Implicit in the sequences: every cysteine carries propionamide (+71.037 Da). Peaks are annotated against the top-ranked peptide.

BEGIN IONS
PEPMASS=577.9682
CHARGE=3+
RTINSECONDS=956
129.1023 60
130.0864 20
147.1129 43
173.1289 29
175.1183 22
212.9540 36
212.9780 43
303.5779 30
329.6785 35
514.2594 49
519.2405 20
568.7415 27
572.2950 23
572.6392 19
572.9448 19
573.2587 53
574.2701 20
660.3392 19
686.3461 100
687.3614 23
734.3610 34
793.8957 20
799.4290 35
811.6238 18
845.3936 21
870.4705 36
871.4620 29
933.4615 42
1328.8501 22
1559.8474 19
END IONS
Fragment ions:
- y1 +K, 147.11
- y4 +ENE, 519.24
- y6 +SK, 734.36
- y8 +AQ, 933.46
- b5, 573.26
- b6 +I, 686.35
- b7 +L, 799.43
- b8 +A, 870.47
- y1-H2O, 129.10
- y1-NH3, 130.09
- y7-NH3, 845.39
- p-NH3+++, 572.30
Leading candidate: ASREEILAQSKENEK
ID confidence: 99%
Also possible: none close
Elemental formula: C71H122N22O28; Mass error: +1.7 ppm; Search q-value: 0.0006; Observed mass: 1730.883 Da; Order not fixed by the main ion series: A1-E5, S10-K11, E12-E14

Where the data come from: The sample material stems from Bos taurus. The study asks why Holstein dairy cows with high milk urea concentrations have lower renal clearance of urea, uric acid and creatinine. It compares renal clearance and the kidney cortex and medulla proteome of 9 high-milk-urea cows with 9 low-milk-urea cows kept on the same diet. Sample details: strain: German Holstein; material: kidney cortex and medulla; medium: total mixed ration, 15% crude protein. Protease: trypsin. MS/MS acquired on Q Exactive HF.